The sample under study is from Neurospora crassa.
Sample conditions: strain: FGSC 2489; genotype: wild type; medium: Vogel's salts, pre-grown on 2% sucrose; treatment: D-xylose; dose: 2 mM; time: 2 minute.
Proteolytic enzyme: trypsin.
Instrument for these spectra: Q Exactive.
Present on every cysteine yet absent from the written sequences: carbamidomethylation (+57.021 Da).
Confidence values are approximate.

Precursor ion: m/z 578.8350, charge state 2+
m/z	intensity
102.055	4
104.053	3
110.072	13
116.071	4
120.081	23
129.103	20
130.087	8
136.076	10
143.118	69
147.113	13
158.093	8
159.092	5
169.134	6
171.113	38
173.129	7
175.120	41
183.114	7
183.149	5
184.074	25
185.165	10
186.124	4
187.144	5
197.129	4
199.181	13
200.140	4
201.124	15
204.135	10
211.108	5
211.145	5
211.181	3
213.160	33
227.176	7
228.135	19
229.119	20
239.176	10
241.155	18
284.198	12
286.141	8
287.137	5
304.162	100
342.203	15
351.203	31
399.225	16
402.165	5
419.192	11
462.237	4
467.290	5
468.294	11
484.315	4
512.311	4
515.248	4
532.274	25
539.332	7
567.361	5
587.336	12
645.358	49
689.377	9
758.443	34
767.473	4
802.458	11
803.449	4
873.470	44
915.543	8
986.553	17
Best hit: GLLDIILDER, probability 99%
Modifications: none
Formula: C51H89N13O17
Explained intensity: 59%
Bonds covered: 8 of 9
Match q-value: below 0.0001
From protein: Dynein heavy chain, cytoplasmic (ro-1, P45443)
Residues: 3910-3919
Taxon: Neurospora crassa
Neutral mass: 1155.655 Da
Peaks accounted for:
* 304.162 = y2
* 143.118 = a2
* 645.358 = y5
* 873.470 = y7
* 175.120 = y1
* 171.113 = b2
* 758.443 = y6
* 532.274 = y4
* 229.119 = int. LD
* 986.553 = y8
* 399.225 = b4
* 342.203 = int. LLD
* 201.124 = int. LD-CO
* 199.181 = int. LL-CO
* 284.198 = b3
* 419.192 = y3
* 158.093 = y1-NH3
* 227.176 = int. LL
* 402.165 = y3-NH3
* 287.137 = y2-NH3
* 484.315 = a5
* 512.311 = b5
* 515.248 = y4-NH3
* 102.055 = imm. E